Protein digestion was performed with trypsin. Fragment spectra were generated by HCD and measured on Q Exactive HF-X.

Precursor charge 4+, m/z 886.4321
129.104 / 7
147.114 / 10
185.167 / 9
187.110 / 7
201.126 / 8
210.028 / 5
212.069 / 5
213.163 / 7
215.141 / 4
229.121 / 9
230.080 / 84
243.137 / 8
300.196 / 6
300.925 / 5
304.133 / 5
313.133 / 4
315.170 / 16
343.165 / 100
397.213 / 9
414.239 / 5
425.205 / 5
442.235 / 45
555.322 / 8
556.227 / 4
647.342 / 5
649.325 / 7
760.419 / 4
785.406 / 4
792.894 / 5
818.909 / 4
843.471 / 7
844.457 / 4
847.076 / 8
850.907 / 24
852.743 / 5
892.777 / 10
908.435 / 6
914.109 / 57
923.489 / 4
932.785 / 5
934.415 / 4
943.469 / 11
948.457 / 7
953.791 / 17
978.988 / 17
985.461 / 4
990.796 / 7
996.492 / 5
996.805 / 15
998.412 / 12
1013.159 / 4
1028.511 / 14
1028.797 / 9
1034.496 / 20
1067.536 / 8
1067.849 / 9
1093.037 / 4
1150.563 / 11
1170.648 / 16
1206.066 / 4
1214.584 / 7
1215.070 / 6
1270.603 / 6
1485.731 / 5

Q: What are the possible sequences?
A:
1) DNLVIETW[Oxidation]QQDEVAGKPGAINHISM[Oxidation]DTTNADK [0.85]
2) something else [0.15]

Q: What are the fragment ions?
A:
147.114  y_1
649.325  y_6
998.412  y_9
850.907  y_16^2+
943.469  y_18^2+
978.988  y_19^2+
1028.511  y_20^2+
1093.037  y_21^2+
1150.563  y_22^2+
1214.584  y_23^2+
852.743  y_24^3+
953.791  y_26^3+
996.805  y_27^3+
1067.536  y_29^3+
230.080  b_2
343.165  b_3
442.235  b_4
555.322  b_5
785.406  b_7
1034.496  b_19^2+
129.104  y_1-18
818.909  y_16-64^2+
1206.066  y_23-17^2+
212.069  b_2-18
425.205  b_4-17
315.170  a_3
414.239  a_4
185.167  int. LV-28
201.126  int. IS
213.163  int. LV
215.141  int. IE-28
229.121  int. EV
243.137  int. IE
304.133  int. TW[Oxidation]

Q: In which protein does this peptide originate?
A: VOC family protein (KII88_01870, A0AB35FXA3, Leuconostoc gelidum), residues 49 to 80.